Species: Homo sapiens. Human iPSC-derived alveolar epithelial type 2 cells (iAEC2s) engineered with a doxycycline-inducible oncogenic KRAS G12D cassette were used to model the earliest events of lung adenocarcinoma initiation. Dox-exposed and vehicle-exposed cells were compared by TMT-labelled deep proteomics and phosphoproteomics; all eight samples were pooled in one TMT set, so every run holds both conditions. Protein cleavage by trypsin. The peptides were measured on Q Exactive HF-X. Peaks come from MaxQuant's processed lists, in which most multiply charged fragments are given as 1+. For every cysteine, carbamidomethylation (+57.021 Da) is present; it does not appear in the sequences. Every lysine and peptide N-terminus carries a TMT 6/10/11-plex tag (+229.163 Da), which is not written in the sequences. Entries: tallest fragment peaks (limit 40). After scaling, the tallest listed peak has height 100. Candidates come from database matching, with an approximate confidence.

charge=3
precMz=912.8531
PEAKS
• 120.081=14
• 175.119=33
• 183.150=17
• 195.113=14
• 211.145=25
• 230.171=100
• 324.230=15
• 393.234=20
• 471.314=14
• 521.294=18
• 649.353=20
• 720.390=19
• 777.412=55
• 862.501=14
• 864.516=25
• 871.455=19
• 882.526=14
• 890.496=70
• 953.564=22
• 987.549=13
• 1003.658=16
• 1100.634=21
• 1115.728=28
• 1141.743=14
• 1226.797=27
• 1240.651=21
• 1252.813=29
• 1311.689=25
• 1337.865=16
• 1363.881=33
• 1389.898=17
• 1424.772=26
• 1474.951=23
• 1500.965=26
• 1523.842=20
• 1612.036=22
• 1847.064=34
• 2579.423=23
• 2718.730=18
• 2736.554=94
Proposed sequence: YQQAGLPLIVLAGKEYGAGSSR (0.99)
Mods: only the fixed ones | Molecular formula: C118[13C]8H204N30[15N]2O35 | Calculated monoisotopic mass: 2735.5376 Da | Precursor error: -0.0 ppm | Share of listed intensity explained: 58% | Protein match: Cytoplasmic aconitate hydratase (ACO1, P21399) | Location: 759-780 | Stretches of unproven order: G13-S21
Peaks accounted for: 175.119: y1, 1240.651: y10, 1311.689: y11, 1424.772: y12, 1523.842: y13, 1847.064: y16, 393.234: b1, 521.294: b2, 649.353: b3, 720.390: b4, 777.412: b5, 890.496: b6, 987.549: b7, 1100.634: b8, 862.501: a6, 2736.554: p, 324.230: internal LPL, 230.171: intact tag